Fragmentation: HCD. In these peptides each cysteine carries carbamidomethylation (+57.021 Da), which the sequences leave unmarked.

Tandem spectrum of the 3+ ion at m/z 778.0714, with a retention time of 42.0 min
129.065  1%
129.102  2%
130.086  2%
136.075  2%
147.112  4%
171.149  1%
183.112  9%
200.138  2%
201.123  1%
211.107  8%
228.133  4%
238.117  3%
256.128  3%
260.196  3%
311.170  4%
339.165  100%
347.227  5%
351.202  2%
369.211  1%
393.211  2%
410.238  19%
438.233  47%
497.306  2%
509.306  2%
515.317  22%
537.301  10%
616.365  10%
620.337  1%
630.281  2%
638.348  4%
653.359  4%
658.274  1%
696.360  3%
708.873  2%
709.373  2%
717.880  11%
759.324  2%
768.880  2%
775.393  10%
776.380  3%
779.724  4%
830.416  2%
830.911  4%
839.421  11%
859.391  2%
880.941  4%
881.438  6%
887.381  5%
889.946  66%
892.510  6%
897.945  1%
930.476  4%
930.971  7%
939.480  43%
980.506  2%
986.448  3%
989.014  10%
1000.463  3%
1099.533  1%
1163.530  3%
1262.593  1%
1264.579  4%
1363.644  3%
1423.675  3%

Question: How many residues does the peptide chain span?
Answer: Its length is 20 residues.

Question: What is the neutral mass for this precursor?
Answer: First m/z − 1.00728, then × 3: 2331.192 Da.

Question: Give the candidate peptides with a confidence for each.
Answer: QVQVVTQDEREQLYTPASLK
ID confidence: very strong, 99%
Other possibilities: none in contention

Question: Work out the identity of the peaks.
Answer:
y1-H2O: 129.102
y1-NH3: 130.086
immonium Y: 136.075
y1: 147.112
a2: 200.138
y4-NH3++: 201.123
b2-NH3: 211.107
b2: 228.133
int. PAS-H2O: 238.117
int. PAS: 256.128
y2: 260.196
b3-NH3: 339.165
y3: 347.227
int. PASL: 369.211
b4-NH3: 438.233
y5-H2O: 497.306
y5: 515.317
b5-NH3: 537.301
y6: 616.365
b6-NH3: 638.348
y11++: 653.359
y12-H2O++: 708.873
y12-NH3++: 709.373
y12++: 717.880
b13-NH3++: 768.880
y13++: 775.393
y14-H2O++: 830.416
y14-NH3++: 830.911
y14++: 839.421
y15-H2O++: 880.941
b8-NH3: 881.438
y15++: 889.946
y8: 892.510
y16-H2O++: 930.476
y16-NH3++: 930.971
y16++: 939.480
y17-NH3++: 980.506
y17++: 989.014
b12-NH3: 1423.675

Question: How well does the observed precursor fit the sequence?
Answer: The mass error is -6.3 ppm, as the calculated m/z is 778.0763.

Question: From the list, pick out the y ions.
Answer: y1, y2, y3, y5, y6, y8, y11, y12, y13, y14, y15, y16 and y17.

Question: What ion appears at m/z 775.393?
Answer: The signal at m/z 775.393 corresponds to y13++, namely the last 13 residues (DEREQLYTPASLK), charge 2+.

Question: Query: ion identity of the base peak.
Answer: For m/z 339.165, the assignment is b3-NH3: the first 3 residues (QVQ), charge 1+ after loss of ammonia.